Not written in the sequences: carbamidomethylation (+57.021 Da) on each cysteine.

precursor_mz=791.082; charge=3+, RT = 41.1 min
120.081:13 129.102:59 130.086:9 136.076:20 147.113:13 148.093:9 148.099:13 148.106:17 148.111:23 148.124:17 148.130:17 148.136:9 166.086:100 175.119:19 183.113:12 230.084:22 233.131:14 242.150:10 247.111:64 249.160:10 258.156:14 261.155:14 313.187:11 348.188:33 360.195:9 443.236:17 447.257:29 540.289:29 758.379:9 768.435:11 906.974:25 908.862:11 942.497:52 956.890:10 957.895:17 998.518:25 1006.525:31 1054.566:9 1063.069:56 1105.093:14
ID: VM(+15.99)LQAYDEGRLDKLYIVSNK
Confidence in the match: 0.90
Close rivals: -
Mods: oxidation on M2
Elemental formula: C105H171N27O33S
Backbone bonds with an ion: 8 of 19
Source protein: ATP synthase gamma chain (atpG, P0ABA8)
Protein positions: 155-174
Measured neutral mass: 2370.224 Da
Residues whose order the peaks leave open: V1-M2, Y6-I16
Labelled peaks: y1-H2O 129.102, y1-NH3 130.086, immonium Y 136.076, y1 147.113, y3-NH3(2+) 166.086, b2-CH4SO 183.113, int. LQ 242.150, b2 247.111, y2 261.155, int. LQA 313.187, y3 348.188, b3 360.195, y4 447.257, y15(2+) 906.974, y16(2+) 942.497, y17(2+) 1006.525, y18(2+) 1063.069

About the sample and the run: Biological source: Escherichia coli. Recorded for this sample: material: Fanconi anaemia monoubiquitin ligase complex; extract: SCX fractionation; fraction: SCX 25 to 28. The digestion used trypsin. MS/MS acquired on Q Exactive.